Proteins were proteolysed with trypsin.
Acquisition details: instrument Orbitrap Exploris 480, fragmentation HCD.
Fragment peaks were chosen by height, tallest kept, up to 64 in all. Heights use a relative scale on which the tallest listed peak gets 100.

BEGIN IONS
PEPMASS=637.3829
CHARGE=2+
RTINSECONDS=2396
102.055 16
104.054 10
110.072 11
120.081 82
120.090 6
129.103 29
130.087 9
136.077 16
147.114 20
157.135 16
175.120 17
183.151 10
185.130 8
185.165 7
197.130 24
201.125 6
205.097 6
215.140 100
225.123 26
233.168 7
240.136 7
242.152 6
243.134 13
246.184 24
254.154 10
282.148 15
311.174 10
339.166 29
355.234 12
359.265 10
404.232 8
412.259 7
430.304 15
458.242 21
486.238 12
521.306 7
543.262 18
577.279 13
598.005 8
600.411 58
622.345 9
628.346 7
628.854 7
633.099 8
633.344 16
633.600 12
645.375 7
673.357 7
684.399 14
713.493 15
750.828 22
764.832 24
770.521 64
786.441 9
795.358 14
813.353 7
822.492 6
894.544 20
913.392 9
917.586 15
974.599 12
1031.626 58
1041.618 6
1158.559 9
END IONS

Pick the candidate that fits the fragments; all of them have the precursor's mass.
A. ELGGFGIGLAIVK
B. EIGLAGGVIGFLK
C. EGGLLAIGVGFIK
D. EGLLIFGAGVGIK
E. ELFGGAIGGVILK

The answer is ELGGFGIGLAIVK, option A. Series b and y, matched ions: 11 for A, 4 for B, 2 for C, 2 for D and 4 for E.

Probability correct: 99%
Ions assigned: 147.114 = y1 +K, 246.184 = y2 +V, 359.265 = y3 +I, 430.304 = y4 +A, 600.411 = y6 +GL, 713.493 = y7 +I, 770.521 = y8 +G, 917.586 = y9 +F, 974.599 = y10 +G, 1031.626 = y11 +G, 243.134 = b2 +EL, 129.103 = y1-H2O, 130.087 = y1-NH3, 225.123 = b2-H2O, 282.148 = b3-H2O, 339.166 = b4-H2O, 486.238 = b5-H2O, 543.262 = b6-H2O, 102.055 = a1, 215.140 = a2, 157.135 = LA-CO internal, 185.130 = LA internal, 205.097 = GF internal, 242.152 = GLA internal, 355.234 = IGLA internal, 120.081 = immonium F